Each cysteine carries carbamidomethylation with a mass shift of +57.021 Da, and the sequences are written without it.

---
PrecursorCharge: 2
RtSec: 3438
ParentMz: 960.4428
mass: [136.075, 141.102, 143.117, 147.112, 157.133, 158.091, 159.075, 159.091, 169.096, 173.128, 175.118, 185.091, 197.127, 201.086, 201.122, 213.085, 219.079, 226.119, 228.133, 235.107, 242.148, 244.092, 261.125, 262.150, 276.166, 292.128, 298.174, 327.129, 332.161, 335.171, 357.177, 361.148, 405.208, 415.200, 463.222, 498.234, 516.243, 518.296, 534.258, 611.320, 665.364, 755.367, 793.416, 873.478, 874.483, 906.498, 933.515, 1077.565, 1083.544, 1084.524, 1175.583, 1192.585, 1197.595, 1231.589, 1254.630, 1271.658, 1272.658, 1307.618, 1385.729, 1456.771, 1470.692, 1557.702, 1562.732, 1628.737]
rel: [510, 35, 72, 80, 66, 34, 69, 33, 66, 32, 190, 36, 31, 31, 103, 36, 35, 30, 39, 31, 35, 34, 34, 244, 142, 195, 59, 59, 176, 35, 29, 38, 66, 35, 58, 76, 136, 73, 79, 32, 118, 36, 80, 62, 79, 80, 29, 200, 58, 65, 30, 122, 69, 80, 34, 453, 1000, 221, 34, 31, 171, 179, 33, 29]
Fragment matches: {"y(1) +R": 175.118, "y(2) +T": 276.166, "y(3) +E": 405.208, "y(4) +L": 518.296, "y(5) +F": 665.364, "y(6) +Q": 793.416, "y(7) +L": 906.498, "y(9) +GN": 1077.565, "y(10) +D": 1192.585, "y(11) +D": 1307.618, "y(12) +Y": 1470.692, "y(13) +S": 1557.702, "y(14) +A": 1628.737, "b(3) +AGY": 292.128, "y(1)-NH3": 158.091, "imm Y": 136.075}
Likeliest peptide: AGYASYDDGNLQFLETR - very high
Modifications: none | Monoisotopic mass: 1918.8697 Da | Explained intensity: 37% | Cleavages seen: 13 of 16 | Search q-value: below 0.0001 | Protein match: Uncharacterized protein (PHATRDRAFT_50451, B7GE59) | Location: 393-409 | Species: Phaeodactylum tricornutum | Stretches of unproven order: A1-Y3, G9-N10

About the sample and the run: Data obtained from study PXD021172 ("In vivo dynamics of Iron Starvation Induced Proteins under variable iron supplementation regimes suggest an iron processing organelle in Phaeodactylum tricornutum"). This sample is of Phaeodactylum tricornutum origin. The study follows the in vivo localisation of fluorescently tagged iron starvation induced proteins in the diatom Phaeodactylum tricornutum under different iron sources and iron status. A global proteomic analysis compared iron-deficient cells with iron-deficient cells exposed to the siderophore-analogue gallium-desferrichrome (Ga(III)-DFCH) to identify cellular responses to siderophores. Sample conditions: material: cells. Cleavage enzyme: trypsin. Instrument used: Q Exactive Plus.